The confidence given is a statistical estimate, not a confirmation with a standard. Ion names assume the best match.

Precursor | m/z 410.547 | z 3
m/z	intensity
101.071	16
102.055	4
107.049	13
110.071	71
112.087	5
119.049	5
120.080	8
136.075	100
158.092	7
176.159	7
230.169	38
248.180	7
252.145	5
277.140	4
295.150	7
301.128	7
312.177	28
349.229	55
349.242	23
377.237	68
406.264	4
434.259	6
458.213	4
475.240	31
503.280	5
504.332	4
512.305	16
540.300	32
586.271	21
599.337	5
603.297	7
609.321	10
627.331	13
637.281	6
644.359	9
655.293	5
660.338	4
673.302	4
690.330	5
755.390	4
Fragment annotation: 312.177 = y2, 475.240 = y3, 603.297 = y4, 690.330 = y5, 377.237 = b1, 540.300 = b2, 627.331 = b3, 755.390 = b4, 158.092 = y1-17, 295.150 = y2-17, 458.213 = y3-17, 586.271 = y4-17, 673.302 = y5-17, 609.321 = b3-18, 349.242 = a1, 512.305 = a2, 599.337 = a3, 301.128 = internal-YH, 101.071 = Q immonium, 110.071 = H immonium, 112.087 = R-17 immonium, 120.080 = F immonium, 136.075 = Y immonium, 230.169 = cleaved tag
Leading candidate: [TMT6plex]-FYSQYHR, probability 99%
Theoretical neutral mass: 1228.6192 Da
Backbone bonds with an ion: 5 of 6
Protein match: NEDD8-activating enzyme E1 regulatory subunit (NEMVEDRAFT_v1g182319, A7RV71)
Location: 434-440
Protein's organism: Nematostella vectensis

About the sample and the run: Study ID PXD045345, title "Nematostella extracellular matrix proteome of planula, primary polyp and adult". Sampled organism(s): Nematostella vectensis. Sample details: material: decellularized mesoglea (extracellular matrix). The digesting enzyme was trypsin. MS instrument: Q Exactive.